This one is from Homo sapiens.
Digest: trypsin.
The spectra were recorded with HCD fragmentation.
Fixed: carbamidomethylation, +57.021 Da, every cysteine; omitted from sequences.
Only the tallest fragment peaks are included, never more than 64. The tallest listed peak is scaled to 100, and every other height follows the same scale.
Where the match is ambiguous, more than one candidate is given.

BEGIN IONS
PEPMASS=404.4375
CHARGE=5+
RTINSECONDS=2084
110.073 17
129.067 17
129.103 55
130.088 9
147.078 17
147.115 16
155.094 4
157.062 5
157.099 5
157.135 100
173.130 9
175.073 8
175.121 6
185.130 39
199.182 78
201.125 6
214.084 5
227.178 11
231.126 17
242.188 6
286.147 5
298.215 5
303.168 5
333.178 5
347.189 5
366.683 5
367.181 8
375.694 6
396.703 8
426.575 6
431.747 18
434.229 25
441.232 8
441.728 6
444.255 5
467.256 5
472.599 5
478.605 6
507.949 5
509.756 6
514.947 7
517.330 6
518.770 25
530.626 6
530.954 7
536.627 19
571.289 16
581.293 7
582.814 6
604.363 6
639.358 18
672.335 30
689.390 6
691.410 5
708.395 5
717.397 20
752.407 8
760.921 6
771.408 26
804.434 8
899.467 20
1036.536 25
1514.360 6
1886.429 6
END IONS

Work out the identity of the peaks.
  147.115 y1
  333.178 y3
  434.229 y4
  571.289 y5
  286.147 y5++
  672.335 y6
  771.408 y7
  899.467 y8
  1036.536 y9
  518.770 y9++
  582.814 y10++
  639.358 y11++
  426.575 y11+++
  717.397 y13++
  478.605 y13+++
  760.921 y14++
  804.434 y15++
  536.627 y15+++
  185.130 b2
  298.215 b3
  129.103 y1-H2O
  130.088 y1-NH3
  441.232 y8-H2O++
  441.728 y8-NH3++
  509.756 y9-H2O++
  708.395 y13-H2O++
  752.407 y14-NH3++
  157.135 a2
  147.078 internal-SS-CO
  157.062 internal-SS-H2O
  157.099 internal-GV
  173.130 internal-IS-CO
  175.073 internal-SS
  199.182 internal-LL-CO
  201.125 internal-IS
  227.178 internal-LL
  242.188 internal-LK
  110.073 immonium H

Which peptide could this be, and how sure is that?
  ALLISSGVLKHQVTHTGEK (prob. 99%)

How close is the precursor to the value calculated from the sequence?
That is an error of +9.4 ppm, since the calculated m/z is 404.4337.

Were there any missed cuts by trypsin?
Uncut after K10; total 1.